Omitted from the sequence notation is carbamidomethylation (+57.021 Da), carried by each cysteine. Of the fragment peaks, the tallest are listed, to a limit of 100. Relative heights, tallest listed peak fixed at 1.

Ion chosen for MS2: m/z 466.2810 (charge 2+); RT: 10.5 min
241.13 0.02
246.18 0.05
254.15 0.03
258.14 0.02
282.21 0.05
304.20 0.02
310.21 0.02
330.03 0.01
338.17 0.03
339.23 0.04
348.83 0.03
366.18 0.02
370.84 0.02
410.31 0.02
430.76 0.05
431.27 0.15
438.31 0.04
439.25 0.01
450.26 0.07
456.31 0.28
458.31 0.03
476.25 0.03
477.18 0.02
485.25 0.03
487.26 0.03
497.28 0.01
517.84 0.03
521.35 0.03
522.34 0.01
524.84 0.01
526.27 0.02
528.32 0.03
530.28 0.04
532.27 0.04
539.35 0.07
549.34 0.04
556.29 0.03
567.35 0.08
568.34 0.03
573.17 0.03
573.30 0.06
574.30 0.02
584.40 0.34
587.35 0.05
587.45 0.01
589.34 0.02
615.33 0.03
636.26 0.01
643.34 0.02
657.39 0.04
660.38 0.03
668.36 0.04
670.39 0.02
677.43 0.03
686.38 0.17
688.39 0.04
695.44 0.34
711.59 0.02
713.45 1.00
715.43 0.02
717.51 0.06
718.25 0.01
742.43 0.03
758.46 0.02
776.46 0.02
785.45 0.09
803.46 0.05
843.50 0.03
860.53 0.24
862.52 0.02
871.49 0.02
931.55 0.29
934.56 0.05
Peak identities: 246.18 -> y2 +VK | 456.31 -> y4 +PI | 584.40 -> y5 +K | 713.45 -> y6 +E | 860.53 -> y7 +F | 430.76 -> y7 2+ | 476.25 -> b4 | 573.30 -> b5 +P | 686.38 -> b6 +I | 785.45 -> b7 +V | 438.31 -> y4-H2O | 695.44 -> y6-H2O | 843.50 -> y7-NH3 | 931.55 -> parent | 310.21 -> internal PIV
Best candidate: AFEKPIVK
Confidence: 99%
Modifications: none
Molecular formula: C45H74N10O11
Matched intensity: 62%
Backbone bonds with an ion: 7 of 7
Residues the ladder does not order: none

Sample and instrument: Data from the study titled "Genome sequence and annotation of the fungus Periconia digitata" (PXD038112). Biological source: Periconia digitata. Experimental condition: strain: Y3 (CNCM I-4278); material: mycelium. Digestion was done with trypsin. Note that the instrument was timsTOF Pro.